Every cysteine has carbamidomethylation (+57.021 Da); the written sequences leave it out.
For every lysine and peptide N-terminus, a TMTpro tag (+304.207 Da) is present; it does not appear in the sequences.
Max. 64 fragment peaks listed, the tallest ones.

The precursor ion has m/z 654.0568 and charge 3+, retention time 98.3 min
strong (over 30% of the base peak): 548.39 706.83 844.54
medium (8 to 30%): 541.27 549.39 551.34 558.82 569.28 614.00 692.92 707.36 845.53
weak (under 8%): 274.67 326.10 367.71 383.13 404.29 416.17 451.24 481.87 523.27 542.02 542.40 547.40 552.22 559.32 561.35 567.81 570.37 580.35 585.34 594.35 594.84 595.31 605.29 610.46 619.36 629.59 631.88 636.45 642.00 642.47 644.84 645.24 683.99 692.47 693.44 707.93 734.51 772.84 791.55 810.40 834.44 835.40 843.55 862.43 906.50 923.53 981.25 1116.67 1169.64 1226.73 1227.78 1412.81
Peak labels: y1 +K at 451.24; y2 +P at 548.39; y2^2+ at 274.67; y7 at 1116.67; y7^2+ at 558.82; b1 +V at 404.29; b2 +F at 551.34; b5 +PPV at 844.54; b9 at 1226.73; b9^2+ at 614.00; b10 +W at 1412.81; b10^2+ at 706.83; a2 at 523.27; y2 13C at 549.39; b2 13C at 552.22; b5 13C at 845.53; b9 13C at 1227.78
First choice: VFPPVPLDGWPK
Conf.: very high, 99%
Alternative assignments: nothing close
Calculated monoisotopic mass: 1959.1479 Da; Matched intensity: 63%; Precursor neutral mass: 1959.149 Da

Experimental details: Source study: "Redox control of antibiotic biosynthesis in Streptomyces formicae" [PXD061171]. Species of origin: Streptomyces formicae. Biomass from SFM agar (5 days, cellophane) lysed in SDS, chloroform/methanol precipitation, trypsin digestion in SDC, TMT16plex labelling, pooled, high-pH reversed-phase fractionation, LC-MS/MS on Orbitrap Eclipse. Conditions of this sample: material: whole-cell biomass; medium: SFM agar; time: 5 days growth. Proteolysis was carried out with trypsin. Spectra from Orbitrap Eclipse, fragmentation method CID. Fragment masses are of low resolution, good to about 0.5 m/z.